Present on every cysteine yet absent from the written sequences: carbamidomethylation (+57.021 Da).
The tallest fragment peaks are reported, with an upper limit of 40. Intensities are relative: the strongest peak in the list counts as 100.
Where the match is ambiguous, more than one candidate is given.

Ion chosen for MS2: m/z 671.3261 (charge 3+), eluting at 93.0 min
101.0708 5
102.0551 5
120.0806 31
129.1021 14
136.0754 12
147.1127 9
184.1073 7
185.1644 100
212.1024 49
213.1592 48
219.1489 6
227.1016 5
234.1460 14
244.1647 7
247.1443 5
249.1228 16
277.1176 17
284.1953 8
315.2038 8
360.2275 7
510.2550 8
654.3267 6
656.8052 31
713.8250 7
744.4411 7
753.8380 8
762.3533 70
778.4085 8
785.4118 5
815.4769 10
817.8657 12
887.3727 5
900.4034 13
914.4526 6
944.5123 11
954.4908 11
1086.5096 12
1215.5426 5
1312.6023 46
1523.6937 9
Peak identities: 147.1127 is y1 +K | 234.1460 is y2 +S | 510.2550 is y4 +FE | 785.4118 is y6 +FK | 914.4526 is y7 +E | 1086.5096 is y9 +GD | 1215.5426 is y10 +E | 1312.6023 is y11 +P | 656.8052 is y11++ | 713.8250 is y12++ +N | 1523.6937 is y13 +P | 762.3533 is y13++ | 900.4034 is y15++ +FE | 213.1592 is b2 +IV | 360.2275 is b3 +F | 129.1021 is y1-H2O | 753.8380 is y13-NH3++ | 817.8657 is y14-H2O++ | 185.1644 is a2 | 184.1073 is internal-PN-CO | 212.1024 is internal-PN | 219.1489 is internal-VF-CO | 227.1016 is internal-EP | 247.1443 is internal-VF | 249.1228 is internal-FE-CO | 277.1176 is internal-FE | 102.0551 is Imm-E | 120.0806 is Imm-F
Peptide candidates:
- IVFEPNPEGDEFKFESK (0.99)
Formula: C93H134N20O30
Theoretical neutral mass: 2010.9575 Da
Mass error: -0.5 ppm
Share of listed intensity explained: 85%
Bond coverage: 12 of 16
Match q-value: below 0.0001
Residues the ladder does not order: I1-V2, G9-D10, F12-K13, F14-E15

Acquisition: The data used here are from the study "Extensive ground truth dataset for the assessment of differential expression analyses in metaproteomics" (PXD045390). Cleavage enzyme: trypsin. Fragmentation: HCD; instrument: Orbitrap Exploris 480.